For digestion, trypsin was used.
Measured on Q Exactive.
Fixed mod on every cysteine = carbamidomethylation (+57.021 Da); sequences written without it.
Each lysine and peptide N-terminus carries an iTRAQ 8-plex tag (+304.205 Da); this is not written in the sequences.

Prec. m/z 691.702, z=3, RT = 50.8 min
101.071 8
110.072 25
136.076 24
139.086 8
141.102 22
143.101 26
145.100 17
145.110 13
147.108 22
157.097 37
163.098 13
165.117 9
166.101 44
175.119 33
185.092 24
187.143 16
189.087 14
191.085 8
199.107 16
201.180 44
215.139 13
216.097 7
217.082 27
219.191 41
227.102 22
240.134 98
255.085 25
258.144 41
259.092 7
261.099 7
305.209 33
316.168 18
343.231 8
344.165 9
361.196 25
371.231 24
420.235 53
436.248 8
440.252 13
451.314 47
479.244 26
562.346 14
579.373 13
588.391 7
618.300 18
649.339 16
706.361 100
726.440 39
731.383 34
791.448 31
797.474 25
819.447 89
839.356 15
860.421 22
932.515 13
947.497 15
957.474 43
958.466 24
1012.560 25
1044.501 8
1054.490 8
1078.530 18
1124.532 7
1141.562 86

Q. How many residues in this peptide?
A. 16 amino acid residues.

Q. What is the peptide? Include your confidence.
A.
* N[Deamidated]GTAGLIPSPELQEWR (prob. 99%)

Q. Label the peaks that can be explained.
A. 101.071 (imm Q) | 175.119 (y1) | 305.209 (whole tag) | 344.165 (y2-NH3) | 361.196 (y2) | 420.235 (b1) | 479.244 (y7²⁺) | 618.300 (y4) | 649.339 (b4) | 706.361 (b5) | 731.383 (y5) | 791.448 (a6) | 819.447 (b6) | 860.421 (y6) | 932.515 (b7) | 957.474 (y7) | 1012.560 (b8-NH3) | 1044.501 (y8) | 1124.532 (y9-NH3) | 1141.562 (y9)

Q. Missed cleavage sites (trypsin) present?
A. Count: 0.

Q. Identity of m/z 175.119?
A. The ion observed at m/z 175.119 is y1. It represents the last residue (R), charge 1+.